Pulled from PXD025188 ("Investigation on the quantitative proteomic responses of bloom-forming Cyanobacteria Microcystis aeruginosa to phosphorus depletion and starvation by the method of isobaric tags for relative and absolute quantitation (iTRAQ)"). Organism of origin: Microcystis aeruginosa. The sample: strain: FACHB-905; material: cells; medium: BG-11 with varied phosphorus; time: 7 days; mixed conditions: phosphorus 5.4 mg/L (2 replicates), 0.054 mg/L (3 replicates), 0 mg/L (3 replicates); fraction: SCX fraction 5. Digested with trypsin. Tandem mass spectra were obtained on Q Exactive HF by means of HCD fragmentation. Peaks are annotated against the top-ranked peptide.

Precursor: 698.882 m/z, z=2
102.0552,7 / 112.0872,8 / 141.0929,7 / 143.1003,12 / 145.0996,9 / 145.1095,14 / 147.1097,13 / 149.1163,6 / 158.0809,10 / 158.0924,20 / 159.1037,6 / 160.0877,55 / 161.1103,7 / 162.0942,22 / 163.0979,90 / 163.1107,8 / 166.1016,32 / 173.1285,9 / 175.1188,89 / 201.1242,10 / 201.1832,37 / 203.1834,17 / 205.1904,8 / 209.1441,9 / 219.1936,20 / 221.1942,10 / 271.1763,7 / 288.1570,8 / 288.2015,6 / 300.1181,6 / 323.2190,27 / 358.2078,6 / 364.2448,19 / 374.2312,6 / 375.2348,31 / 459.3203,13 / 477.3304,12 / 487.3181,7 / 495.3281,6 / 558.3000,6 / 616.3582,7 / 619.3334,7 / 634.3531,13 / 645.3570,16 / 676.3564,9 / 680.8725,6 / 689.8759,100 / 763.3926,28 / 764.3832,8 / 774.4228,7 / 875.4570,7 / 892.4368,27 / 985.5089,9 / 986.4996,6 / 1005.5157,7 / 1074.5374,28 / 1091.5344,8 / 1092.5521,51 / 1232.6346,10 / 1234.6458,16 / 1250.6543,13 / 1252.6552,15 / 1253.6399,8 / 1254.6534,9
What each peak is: imm E = 102.0552 | imm R-NH3 = 112.0872 | y1-NH3 = 158.0924 | y1 = 175.1188 | y2-NH3 = 271.1763 | y2 = 288.2015 | y3-NH3 = 358.2078 | a1 = 364.2448 | y3 = 375.2348 | a2 = 477.3304 | b2-H2O = 487.3181 | b3-H2O = 616.3582 | y6 = 676.3564 | precursor-H2O^2 = 689.8759 | y7 = 763.3926 | b5-H2O = 774.4228 | y8 = 892.4368 | y9 = 1005.5157
Matches:
#1 (+304.21)-SIESATESLR [almost certain]
PTMs: an iTRAQ 8-plex tag on the N-terminus | Molecular formula: C51[13C]7H101N16[15N]O22 | Theoretical neutral mass: 1395.7512 Da | Explained intensity: 36% | Backbone bonds with an ion: 7 of 9 | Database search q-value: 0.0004 | Precursor neutral mass: 1395.749 Da | Order taken from the database: A5-E7